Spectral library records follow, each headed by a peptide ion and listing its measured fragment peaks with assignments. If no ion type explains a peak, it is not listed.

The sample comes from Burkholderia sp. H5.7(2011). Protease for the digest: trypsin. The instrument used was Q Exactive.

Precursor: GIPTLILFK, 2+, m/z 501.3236
143.1174, 100 <a2>; 70.0655, 90 <immonium P>; 416.2688, 89 <y7^2>; 86.0966, 51 <immonium L/I>; 734.4822, 40 <y6>; 633.4321, 37 <y5>;
831.5292, 35 <y7>; 171.1125, 30 <b2>; 294.1794, 25 <y2>; 425.2771, 24 <int. IPTL>; 147.1124, 20 <y1>; 129.1017, 20 <y1-H2O>;
199.1087, 19 <int. PT>; 312.1908, 16 <int. IPT>; 407.2640, 15 <y3>; 520.3494, 14 <y4>; 538.3578, 12 <int. PTLIL>; 120.0808, 11 <immonium F>;
130.0862, 10 <y1-NH3>; 84.0810, 5 <immonium K-NH3>; 181.0971, 5 <int. PT-H2O>; 328.2233, 3 <int. TLI>
Match probability: 99%

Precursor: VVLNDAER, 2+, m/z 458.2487
86.0971, 100 <immonium L/I>; 72.0815, 90 <immonium V>; 171.1494, 65 <a2>; 717.3536, 59 <y6>; 175.1192, 27 <y1>; 199.1444, 24 <b2>;
604.2667, 21 <y5>; 375.1994, 15 <y3>; 816.4196, 9 <y7>; 185.1654, 8 <int. VL-CO>; 587.2394, 6 <y5-NH3>; 84.0451, 6 <immonium E-H2O>;
700.3295, 4 <y6-NH3>; 213.1600, 4 <int. VL>; 112.0874, 3 <immonium R-NH3>; 343.1609, 3 <int. LND>; 102.0555, 3 <immonium E>
Match probability: 99%